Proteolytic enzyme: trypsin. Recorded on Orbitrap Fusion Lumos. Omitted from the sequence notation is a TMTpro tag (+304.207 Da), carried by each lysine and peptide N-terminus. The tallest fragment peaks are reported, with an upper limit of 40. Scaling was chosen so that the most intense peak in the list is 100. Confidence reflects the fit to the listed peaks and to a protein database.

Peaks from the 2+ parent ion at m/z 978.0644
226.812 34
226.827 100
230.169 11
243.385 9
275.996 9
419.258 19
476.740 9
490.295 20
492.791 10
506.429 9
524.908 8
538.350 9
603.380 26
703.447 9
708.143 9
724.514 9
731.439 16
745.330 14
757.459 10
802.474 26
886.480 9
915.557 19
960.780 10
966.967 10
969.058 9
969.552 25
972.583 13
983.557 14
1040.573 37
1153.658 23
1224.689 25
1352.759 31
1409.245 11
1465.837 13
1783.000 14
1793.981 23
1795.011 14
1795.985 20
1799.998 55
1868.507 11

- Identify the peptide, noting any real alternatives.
  NALQALGPEGGEIILR
Estimated probability: 99%
Could also be: none

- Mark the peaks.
  b1: 419.26
b2: 490.30
b3: 603.38
a4: 703.45
b4: 731.44
y7: 757.46
b5: 802.47
b6: 915.56
precursor-H2O²⁺: 969.06
precursor-NH3²⁺: 969.55
b7: 972.58
y9: 983.56
y10: 1040.57
y11: 1153.66
y12: 1224.69
y13: 1352.76
y14: 1465.84

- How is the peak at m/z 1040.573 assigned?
  The peak at m/z 1040.573 is the ion y10, which here means the last 10 residues (GPEGGEIILR), charge 1+.

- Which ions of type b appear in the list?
  b1, b2, b3, b4, b5, b6 and b7.